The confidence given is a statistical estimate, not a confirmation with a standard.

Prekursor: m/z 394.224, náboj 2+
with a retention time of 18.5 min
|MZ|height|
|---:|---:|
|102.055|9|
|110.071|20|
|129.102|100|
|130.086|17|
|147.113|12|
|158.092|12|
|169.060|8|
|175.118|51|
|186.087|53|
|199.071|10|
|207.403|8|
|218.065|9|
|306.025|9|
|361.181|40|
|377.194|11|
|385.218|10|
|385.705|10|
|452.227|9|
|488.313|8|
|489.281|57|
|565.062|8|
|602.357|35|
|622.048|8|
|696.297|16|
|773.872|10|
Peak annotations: 175.118 [y_1 +R] | 361.181 [y_3 +GE] | 489.281 [y_4 +K] | 602.357 [y_5 +I] | 186.087 [b_2 +AN] | 169.060 [b_2-NH3] | 158.092 [a_2] | 385.218 [p-H2O^2] | 385.705 [p-NH3^2] | 102.055 [imm(E)]
Proposed peptide: ANIKGER
Estimated probability: 95%
Modifications: none
Calculated mass: 786.4348 Da
Bond coverage: 4 of 6
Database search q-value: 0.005
Organism: Homo sapiens
Precursor neutral mass: 786.433 Da
Order not fixed by the main ion series: A1-N2, G5-E6

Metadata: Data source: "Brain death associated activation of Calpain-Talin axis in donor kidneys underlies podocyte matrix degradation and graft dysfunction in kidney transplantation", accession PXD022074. The sample is from Homo sapiens. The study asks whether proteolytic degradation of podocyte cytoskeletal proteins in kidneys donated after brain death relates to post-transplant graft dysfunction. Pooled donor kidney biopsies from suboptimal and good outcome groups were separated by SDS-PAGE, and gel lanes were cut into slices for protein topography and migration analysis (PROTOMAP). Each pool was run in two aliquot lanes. Sample conditions: run type: fraction series; material: kidney cortex biopsy, pooled; fraction: gel slice 08. The proteins were cleaved with trypsin. Source instrument: Q Exactive HF.